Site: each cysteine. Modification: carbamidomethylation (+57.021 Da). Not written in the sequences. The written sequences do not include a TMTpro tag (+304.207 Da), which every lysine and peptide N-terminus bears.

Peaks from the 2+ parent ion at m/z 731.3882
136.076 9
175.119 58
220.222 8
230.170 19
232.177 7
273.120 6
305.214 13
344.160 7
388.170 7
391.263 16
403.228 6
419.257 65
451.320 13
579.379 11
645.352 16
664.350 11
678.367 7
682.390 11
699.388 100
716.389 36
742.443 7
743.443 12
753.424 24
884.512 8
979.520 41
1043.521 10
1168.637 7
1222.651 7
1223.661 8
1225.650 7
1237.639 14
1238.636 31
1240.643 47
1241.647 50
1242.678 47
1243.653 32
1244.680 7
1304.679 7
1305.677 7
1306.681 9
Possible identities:
#1 NPEAPVM(ox)LDR (prob. 99%)
Modified residues: oxidation on M7; Molecular formula: C56[13C]7H105N15[15N]2O20S; Mass error: +0.0 ppm; Bond coverage: 5 of 9; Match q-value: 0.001; Measured neutral mass: 1460.762 Da; Order taken from the database: P2-E3, P5-M7, L8-D9
Peak identities:
136.076 9 ?
175.119 58 y1
220.222 8 ?
230.170 19 ?
232.177 7 ?
273.120 6 y2-NH3
305.214 13 tag ion
344.160 7 ?
388.170 7 ?
391.263 16 a1
403.228 6 y3
419.257 65 b1
451.320 13 ?
579.379 11 ?
645.352 16 b3
664.350 11 ?
678.367 7 ?
682.390 11 y6-CH4SO
699.388 100 precursor-CH4SO++
716.389 36 b4
742.443 7 ?
743.443 12 ?
753.424 24 y7-CH4SO
884.512 8 ?
979.520 41 y9-CH4SO
1043.521 10 y9
1168.637 7 ?
1222.651 7 ?
1223.661 8 b9-CH4SO
1225.650 7 ?
1237.639 14 ?
1238.636 31 ?
1240.643 47 ?
1241.647 50 ?
1242.678 47 ?
1243.653 32 ?
1244.680 7 ?
1304.679 7 ?
1305.677 7 ?
1306.681 9 ?

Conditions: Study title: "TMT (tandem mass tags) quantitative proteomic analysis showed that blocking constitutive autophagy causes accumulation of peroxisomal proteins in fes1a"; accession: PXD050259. Sample species: Arabidopsis thaliana. Sample conditions: material: seedlings; medium: MS solid medium. enzyme=trypsin. How were the spectra acquired? On Q Exactive HF, using HCD.